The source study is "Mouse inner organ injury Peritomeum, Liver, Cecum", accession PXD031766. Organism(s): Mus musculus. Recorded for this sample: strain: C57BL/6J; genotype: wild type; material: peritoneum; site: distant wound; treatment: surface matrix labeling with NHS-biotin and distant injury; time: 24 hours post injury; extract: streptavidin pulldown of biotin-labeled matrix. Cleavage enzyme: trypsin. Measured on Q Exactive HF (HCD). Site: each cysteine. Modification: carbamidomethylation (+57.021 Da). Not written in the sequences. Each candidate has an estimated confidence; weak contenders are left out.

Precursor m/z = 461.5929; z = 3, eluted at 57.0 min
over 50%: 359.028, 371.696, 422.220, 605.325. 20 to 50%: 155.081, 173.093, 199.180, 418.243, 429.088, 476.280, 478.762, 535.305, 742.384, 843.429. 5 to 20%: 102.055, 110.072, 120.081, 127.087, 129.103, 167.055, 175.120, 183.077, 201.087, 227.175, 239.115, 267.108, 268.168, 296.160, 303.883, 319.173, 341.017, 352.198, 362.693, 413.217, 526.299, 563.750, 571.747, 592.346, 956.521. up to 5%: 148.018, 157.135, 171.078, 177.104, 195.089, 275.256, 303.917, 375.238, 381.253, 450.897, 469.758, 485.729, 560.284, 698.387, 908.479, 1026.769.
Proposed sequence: EALLLTHETSIR (0.99)
Theoretical neutral mass: 1381.7565 Da
Backbone bonds with an ion: 9 of 11
Organism: Mus musculus
Precursor neutral mass: 1381.757 Da
Matched peaks:
371.696,y6++
422.220,y7++
605.325,y5
478.762,y8++
535.305,y9++
199.180,int(LL-CO)
742.384,y6
476.280,y4
843.429,y7
173.093,a2
239.115,int(TH)
175.120,y1
227.175,int(LL)
110.072,Imm-H
201.087,b2
183.077,b2-H2O
413.217,y7-H2O++
956.521,y8
526.299,y9-H2O++
362.693,y6-H2O++
296.160,b3-H2O
102.055,a1
267.108,int(HE)
352.198,int(LTH)
469.758,y8-H2O++
375.238,y3